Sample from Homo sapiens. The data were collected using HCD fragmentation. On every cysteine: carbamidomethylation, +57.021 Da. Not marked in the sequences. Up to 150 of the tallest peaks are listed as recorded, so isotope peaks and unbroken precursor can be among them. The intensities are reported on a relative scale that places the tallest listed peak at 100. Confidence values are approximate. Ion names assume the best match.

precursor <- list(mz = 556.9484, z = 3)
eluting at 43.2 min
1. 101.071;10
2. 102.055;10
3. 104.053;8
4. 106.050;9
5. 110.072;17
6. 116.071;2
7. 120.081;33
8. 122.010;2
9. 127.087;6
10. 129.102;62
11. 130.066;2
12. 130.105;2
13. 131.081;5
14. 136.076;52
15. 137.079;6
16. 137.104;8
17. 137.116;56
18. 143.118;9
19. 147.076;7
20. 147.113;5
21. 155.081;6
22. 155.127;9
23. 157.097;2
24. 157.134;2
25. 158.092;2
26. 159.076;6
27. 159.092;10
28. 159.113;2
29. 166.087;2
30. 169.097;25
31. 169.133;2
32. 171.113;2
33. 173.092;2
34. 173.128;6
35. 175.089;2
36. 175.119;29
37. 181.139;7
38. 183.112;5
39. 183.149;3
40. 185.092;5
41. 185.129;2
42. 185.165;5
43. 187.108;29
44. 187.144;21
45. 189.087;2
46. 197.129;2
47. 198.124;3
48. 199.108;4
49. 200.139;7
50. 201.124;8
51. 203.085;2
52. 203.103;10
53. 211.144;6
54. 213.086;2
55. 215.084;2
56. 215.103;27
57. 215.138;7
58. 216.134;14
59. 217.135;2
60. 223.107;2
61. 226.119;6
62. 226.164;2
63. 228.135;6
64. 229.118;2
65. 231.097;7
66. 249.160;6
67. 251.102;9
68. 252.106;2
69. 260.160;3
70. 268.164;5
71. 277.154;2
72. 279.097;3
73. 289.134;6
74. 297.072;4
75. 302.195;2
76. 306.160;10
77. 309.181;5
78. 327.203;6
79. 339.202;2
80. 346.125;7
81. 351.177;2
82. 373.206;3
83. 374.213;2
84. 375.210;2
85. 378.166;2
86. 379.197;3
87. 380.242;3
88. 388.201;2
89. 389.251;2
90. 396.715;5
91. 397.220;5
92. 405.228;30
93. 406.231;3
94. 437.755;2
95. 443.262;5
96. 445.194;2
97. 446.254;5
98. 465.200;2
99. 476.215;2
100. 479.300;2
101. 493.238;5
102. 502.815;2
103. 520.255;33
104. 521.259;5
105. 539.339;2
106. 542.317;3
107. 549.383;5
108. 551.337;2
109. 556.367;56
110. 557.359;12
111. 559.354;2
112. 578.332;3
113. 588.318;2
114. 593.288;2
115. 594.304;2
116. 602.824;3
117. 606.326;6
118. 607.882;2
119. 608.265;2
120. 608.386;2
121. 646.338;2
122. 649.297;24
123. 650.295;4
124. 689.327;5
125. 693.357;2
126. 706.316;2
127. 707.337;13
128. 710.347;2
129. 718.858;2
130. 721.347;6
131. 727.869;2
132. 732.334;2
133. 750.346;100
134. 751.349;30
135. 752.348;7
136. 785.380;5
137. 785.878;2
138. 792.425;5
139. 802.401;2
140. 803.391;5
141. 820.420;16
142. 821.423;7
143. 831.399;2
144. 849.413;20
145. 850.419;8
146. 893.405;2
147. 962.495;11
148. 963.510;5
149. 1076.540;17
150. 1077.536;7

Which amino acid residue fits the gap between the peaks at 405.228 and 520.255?
The gap comes to 115.027. The residue that fits is aspartate (D), residue mass 115.027.

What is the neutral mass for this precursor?
It comes to 1667.823 Da, via (m/z − 1.00728) × 3.

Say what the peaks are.
y1+ +R = 175.119, y2+ +M = 306.160, y3+ +V = 405.228, y4+ +D = 520.255, y5+ +E = 649.297, y6+ +T = 750.346, y7+ +V = 849.413, y8+ +L = 962.495, y9+ +N = 1076.540, y10++ +K = 602.824, y11++ +S = 646.338, y12++ +Y = 727.869, y13++ +D = 785.380, b2+ +VD = 215.103, b3+ +Y = 378.166, b4+ +S = 465.200, b5+ +K = 593.288, b6+ +N = 707.337, b7+ +L = 820.420, y1-NH3+ = 158.092, y2-NH3+ = 289.134, y3-NH3+ = 388.201, y6-H2O+ = 732.334, y7-H2O+ = 831.399, y10-NH3++ = 594.304, y12-H2O++ = 718.858, b6-H2O+ = 689.327, b7-NH3+ = 803.391, a2+ = 187.108, a7+ = 792.425, internal VT-CO = 173.128, internal VT-H2O = 183.112, internal SK-H2O = 198.124, internal NL-CO = 200.139, internal VT = 201.124, internal TE-CO = 203.103, internal TE-H2O = 213.086, internal SK = 216.134, internal YS-CO = 223.107, internal NL = 228.135, internal TE = 231.097, internal YS = 251.102, internal DY = 279.097, internal NLV = 327.203, internal TED = 346.125, internal YSK = 379.197, internal SKNL = 443.262, internal VTED = 445.194, internal YSKN = 493.238, imm. E = 102.055, imm. M = 104.053, imm. Y = 136.076, imm. Y iso1 = 137.079, internal SK iso1 = 217.135, internal YS iso1 = 252.106, y3+ iso1 = 406.231, y4+ iso1 = 521.259, y5+ iso1 = 650.295, y6+ iso1 = 751.349, y6+ iso2 = 752.348, y13++ iso1 = 785.878, b7+ iso1 = 821.423, y7+ iso1 = 850.419, y9+ iso1 = 1077.536

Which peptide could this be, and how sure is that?
VDYSKNLVTEDVMR (very high)

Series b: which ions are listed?
b2, b3, b4, b5, b6 and b7.

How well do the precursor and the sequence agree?
theoretical_mz=556.9469; error=+2.7 ppm.

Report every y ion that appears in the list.
y1, y2, y3, y4, y5, y6, y7, y8, y9, y10, y11, y12 and y13.